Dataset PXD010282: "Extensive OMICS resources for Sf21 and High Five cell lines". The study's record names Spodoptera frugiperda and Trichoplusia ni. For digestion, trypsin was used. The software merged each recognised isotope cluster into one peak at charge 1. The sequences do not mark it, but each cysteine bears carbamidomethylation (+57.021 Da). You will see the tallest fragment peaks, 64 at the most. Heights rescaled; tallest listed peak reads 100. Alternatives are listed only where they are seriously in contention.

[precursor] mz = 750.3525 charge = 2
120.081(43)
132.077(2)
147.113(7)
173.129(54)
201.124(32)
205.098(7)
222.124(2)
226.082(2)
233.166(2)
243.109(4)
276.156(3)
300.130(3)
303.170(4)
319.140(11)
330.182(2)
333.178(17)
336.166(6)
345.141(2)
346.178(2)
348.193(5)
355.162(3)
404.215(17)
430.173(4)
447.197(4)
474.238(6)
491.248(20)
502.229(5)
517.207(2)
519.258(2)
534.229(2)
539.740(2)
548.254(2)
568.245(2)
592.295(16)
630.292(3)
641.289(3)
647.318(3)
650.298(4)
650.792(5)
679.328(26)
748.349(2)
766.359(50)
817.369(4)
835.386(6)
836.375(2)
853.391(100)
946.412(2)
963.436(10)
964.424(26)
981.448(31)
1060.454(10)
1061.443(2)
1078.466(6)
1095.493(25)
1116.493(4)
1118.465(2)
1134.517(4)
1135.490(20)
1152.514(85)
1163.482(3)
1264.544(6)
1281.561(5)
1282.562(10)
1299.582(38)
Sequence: SLFGNQSSSTSAGEK - 99%
Molecular formula: C61H98N18O26 | Share of listed intensity explained: 89% | Cleavages seen: 13 of 14 | From protein: Nuclear pore complex protein Nup50-like (LOC113507998, A0A7E5X0P3) | Neutral mass: 1498.690 Da | Residues whose order the peaks leave open: S1-L2
Explained peaks:
120.081(43) imm F
132.077(2) ?
147.113(7) y1
173.129(54) a2
201.124(32) b2
205.098(7) internal FG
222.124(2) ?
226.082(2) ?
233.166(2) ?
243.109(4) internal NQ
276.156(3) y2
300.130(3) internal GNQ
303.170(4) ?
319.140(11) internal FGN
330.182(2) b3-H2O
333.178(17) y3
336.166(6) ?
345.141(2) internal SAGE
346.178(2) ?
348.193(5) b3
355.162(3) ?
404.215(17) y4
430.173(4) ?
447.197(4) internal FGNQ
474.238(6) ?
491.248(20) y5
502.229(5) b5-NH3
517.207(2) ?
519.258(2) b5
534.229(2) ?
539.740(2) y11-NH3(2+)
548.254(2) y11(2+)
568.245(2) y12-NH3(2+)
592.295(16) y6
630.292(3) b6-NH3
641.289(3) y13-H2O(2+)
647.318(3) b6
650.298(4) y13(2+)
650.792(5) ?
679.328(26) y7
748.349(2) y8-H2O
766.359(50) y8
817.369(4) ?
835.386(6) y9-H2O
836.375(2) ?
853.391(100) y9
946.412(2) ?
963.436(10) y10-H2O
964.424(26) y10-NH3
981.448(31) y10
1060.454(10) ?
1061.443(2) ?
1078.466(6) ?
1095.493(25) y11
1116.493(4) ?
1118.465(2) ?
1134.517(4) ?
1135.490(20) y12-NH3
1152.514(85) y12
1163.482(3) ?
1264.544(6) ?
1281.561(5) y13-H2O
1282.562(10) y13-NH3
1299.582(38) y13